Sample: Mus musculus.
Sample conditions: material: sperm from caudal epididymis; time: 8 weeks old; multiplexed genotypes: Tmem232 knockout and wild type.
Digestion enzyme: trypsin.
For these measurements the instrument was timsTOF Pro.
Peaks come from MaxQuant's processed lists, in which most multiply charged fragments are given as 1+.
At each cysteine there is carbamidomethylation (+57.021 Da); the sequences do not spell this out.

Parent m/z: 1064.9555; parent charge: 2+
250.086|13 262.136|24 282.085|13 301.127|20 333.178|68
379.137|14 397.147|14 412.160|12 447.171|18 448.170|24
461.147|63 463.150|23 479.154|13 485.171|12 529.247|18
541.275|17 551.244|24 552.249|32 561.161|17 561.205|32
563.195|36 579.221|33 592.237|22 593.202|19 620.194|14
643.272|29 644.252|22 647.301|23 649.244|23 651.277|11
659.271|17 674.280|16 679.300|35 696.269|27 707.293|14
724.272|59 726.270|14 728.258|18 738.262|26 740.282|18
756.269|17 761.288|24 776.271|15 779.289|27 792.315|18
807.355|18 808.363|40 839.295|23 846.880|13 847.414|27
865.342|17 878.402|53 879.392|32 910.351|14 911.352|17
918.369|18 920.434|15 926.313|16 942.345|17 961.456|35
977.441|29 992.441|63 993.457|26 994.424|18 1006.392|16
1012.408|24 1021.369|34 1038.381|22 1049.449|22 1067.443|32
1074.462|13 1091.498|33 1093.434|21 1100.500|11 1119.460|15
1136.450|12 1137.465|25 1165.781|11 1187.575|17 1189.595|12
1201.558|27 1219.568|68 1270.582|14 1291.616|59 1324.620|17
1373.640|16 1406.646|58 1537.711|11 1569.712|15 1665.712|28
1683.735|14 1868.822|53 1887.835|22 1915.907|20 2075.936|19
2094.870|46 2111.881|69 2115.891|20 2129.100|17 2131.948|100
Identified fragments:
1219.568 y10
333.178 y3
992.441 y8
724.272 b5
878.402 y7
1868.822 y15
679.300 y5
1021.369 b8-NH3
579.221 int(WNYD)
1091.498 y9
561.205 b4
1665.712 y14-NH3
1201.558 y10-H2O
1137.465 b9
551.244 y4
262.136 y2
839.295 b6
1038.381 b8
447.171 b3
807.355 y6
1119.460 b9-H2O
910.351 b7
ID: MEWNYDAQVNAQQW(diox)ADK, probable, 90%
Mods: dioxidation on W14 | Theoretical neutral mass: 2127.8956 Da | Error: +0.4 ppm | Explained intensity: 30% | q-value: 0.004 | Protein match: Cysteine-rich secretory protein 1 (Crisp1, Q03401) | Taxon: Mus musculus